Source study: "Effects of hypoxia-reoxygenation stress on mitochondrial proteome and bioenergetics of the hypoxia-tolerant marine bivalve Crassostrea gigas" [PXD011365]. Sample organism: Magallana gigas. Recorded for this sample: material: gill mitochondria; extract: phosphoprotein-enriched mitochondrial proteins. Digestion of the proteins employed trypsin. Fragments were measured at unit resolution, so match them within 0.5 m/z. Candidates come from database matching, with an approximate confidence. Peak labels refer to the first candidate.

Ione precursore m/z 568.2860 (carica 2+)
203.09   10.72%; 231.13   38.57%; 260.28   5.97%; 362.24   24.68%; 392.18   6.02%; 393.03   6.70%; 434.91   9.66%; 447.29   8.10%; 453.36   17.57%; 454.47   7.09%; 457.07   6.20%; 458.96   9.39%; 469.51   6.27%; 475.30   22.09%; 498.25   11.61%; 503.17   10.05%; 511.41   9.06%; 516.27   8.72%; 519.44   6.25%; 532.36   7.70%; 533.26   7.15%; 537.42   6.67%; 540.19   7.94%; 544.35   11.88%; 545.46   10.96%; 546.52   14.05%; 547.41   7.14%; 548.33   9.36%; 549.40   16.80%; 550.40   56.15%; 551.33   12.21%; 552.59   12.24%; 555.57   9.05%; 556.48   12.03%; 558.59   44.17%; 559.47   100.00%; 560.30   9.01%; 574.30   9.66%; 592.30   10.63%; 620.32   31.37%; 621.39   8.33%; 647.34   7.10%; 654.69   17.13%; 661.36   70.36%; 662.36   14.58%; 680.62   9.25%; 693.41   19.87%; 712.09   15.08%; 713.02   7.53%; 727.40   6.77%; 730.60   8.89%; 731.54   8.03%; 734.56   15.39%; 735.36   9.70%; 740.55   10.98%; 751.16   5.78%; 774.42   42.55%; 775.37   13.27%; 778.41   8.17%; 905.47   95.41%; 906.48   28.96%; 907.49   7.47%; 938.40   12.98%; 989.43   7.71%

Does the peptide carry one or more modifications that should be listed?
No, nothing to report.

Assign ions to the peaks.
203.09 (a2); 231.13 (b2); 260.28 (y2); 362.24 (b3); 447.29 (a4); 453.36 (y8++); 475.30 (b4); 503.17 (y4); 544.35 (b5-H2O); 559.47 (parent-H2O++); 574.30 (y5); 661.36 (y6); 662.36 (y6 M+1); 774.42 (y7); 775.37 (y7 M+1); 905.47 (y8); 906.48 (y8 M+1); 989.43 (b9)

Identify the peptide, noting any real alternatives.
1. TEMLSANEIK | very high, 99%

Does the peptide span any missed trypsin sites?
No missed sites.

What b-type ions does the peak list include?
b2, b3, b4 and b9.

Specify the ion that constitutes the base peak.
The ion parent-H2O++ accounts for m/z 559.47: the whole peptide after loss of water.

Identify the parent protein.
DUF5580 domain-containing protein (CGI_10010851, K1P5A8), residues 384 to 393; the same sequence is also encoded elsewhere (other genes: 1).